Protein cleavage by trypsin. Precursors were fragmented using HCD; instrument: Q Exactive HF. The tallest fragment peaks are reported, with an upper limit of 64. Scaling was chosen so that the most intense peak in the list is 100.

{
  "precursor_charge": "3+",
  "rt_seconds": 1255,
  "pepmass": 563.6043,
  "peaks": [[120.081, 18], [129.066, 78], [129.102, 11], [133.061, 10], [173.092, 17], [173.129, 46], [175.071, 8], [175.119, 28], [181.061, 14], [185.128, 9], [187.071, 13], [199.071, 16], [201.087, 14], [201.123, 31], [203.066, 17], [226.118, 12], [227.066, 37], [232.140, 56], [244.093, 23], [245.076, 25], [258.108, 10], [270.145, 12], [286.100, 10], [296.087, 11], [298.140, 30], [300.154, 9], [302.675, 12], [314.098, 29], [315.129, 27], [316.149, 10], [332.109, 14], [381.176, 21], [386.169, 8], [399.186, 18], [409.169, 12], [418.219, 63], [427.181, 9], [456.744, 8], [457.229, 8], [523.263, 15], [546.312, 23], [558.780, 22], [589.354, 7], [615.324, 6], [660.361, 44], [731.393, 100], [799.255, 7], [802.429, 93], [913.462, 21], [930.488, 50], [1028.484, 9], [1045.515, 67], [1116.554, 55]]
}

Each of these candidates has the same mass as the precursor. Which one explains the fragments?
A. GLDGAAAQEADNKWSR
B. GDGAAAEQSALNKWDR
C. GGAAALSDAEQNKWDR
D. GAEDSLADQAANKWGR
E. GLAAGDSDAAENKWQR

Pick D, GAEDSLADQAANKWGR. Matched b and y ions per candidate: 1 for A, 1 for B, 1 for C, 15 for D and 2 for E.

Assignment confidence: 99%
Interpreted peaks:
mz,ion
175.119,y1
232.140,y2
418.219,y3
546.312,y4
660.361,y5
731.393,y6
802.429,y7
930.488,y8
1045.515,y9
523.263,y9^2
1116.554,y10
558.780,y10^2
615.324,y11^2
129.066,b2
258.108,b3
913.462,y8-NH3
1028.484,y9-NH3
173.092,int. AE-CO
173.129,int. SL-CO
175.071,int. DS-CO
185.128,int. LA
187.071,int. AD
201.087,int. AE
201.123,int. SL
203.066,int. DS
227.066,int. ED-H2O
244.093,int. DQ
245.076,int. ED
298.140,int. DSL-H2O
300.154,int. LAD
314.098,int. EDS-H2O
315.129,int. ADQ
316.149,int. DSL
332.109,int. EDS
386.169,int. ADQA